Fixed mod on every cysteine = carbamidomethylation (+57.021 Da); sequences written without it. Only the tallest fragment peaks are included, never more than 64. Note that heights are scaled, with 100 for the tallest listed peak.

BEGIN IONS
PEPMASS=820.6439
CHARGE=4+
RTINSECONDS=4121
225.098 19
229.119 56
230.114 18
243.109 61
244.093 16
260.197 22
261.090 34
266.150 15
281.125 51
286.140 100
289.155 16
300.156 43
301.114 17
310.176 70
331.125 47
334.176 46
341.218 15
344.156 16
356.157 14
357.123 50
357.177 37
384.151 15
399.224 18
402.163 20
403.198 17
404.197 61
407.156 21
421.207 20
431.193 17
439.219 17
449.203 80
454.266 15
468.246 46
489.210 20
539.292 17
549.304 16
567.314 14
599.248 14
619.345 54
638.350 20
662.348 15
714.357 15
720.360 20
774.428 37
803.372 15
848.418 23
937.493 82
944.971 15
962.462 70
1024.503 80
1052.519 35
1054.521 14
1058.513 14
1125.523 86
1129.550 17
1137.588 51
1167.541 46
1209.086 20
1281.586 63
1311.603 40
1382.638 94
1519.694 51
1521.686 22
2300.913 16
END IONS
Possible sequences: {"YGLDANTQSFTGHALALHTNDDYLTRPCK": "90%"}
Molecular formula: C142H215N41O47S
Calculated monoisotopic mass: 3278.5415 Da
Precursor error: +1.5 ppm
Explained intensity: 42%
Bond coverage: 11 of 28
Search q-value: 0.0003
Neutral mass: 3278.546 Da
Annotation:
internal-GLD: 286.140
y11: 1382.638
y7: 937.493
b4: 449.203
y10: 1281.586
y3: 404.197
y12: 1519.694
internal-TND: 331.125
y9: 1167.541
b3: 334.176
internal-LDA: 300.156
y6: 774.428
internal-GLDA: 357.177
y8: 1052.519
a4: 421.207
internal-DANT: 402.163
y21^2: 1209.086
b4-H2O: 431.193
internal-DAN: 301.114
internal-NTQ: 344.156

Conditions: Digested with trypsin. Mass spectrometer: Q Exactive.